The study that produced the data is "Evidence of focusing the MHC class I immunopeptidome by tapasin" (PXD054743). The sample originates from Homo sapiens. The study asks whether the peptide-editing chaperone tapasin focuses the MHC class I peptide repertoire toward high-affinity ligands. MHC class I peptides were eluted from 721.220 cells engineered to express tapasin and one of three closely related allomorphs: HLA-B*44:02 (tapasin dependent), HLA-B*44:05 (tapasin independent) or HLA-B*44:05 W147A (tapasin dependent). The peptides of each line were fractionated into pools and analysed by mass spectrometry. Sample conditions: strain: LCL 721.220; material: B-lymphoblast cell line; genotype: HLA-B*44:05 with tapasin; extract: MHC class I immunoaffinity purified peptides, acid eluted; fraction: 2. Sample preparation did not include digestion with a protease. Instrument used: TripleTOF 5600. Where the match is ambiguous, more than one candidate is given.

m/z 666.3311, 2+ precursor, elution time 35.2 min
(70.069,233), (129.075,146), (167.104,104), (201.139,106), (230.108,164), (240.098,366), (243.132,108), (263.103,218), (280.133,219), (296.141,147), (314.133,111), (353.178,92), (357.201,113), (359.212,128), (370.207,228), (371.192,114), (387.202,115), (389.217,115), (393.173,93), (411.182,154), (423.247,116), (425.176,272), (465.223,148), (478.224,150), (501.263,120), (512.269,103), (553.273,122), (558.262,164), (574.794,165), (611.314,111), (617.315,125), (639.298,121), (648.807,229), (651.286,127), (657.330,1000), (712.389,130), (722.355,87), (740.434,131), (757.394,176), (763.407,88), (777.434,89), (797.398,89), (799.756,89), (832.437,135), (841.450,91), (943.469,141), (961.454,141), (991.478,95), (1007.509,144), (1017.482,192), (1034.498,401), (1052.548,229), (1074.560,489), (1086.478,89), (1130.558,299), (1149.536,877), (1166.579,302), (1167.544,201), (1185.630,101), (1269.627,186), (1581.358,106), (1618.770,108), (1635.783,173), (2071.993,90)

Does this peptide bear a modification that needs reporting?
No reportable modification.

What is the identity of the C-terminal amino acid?
Phenylalanine, written F.

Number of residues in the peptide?
11 residues in total.

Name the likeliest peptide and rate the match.
- QEIERTPPTNF, 99%

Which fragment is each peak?
280.133  y2 +NF
478.224  y4 +PT
832.437  y7 +RTP
1074.560  y9 +IE
371.192  b3 +QEI
757.394  b6 +ERT
1052.548  b9 +PPT
1166.579  b10 +N
263.103  y2-NH3
558.262  y5-NH3
943.469  y8-H2O
240.098  b2-H2O
353.178  b3-H2O
639.298  b5-NH3
1149.536  b10-NH3
574.794  b10-H2O 2+
657.330  prec-H2O 2+
387.202  int. ERT

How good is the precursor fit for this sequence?
The theoretical m/z is 666.3331, which gives an error of -3.1 ppm.

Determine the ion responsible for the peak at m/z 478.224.
m/z 478.224, ion y4, the last 4 residues (PTNF), charge 1+.

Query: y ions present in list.
y2, y4, y7 and y9.

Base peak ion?
m/z 657.330: prec-H2O 2+, the whole peptide after loss of water.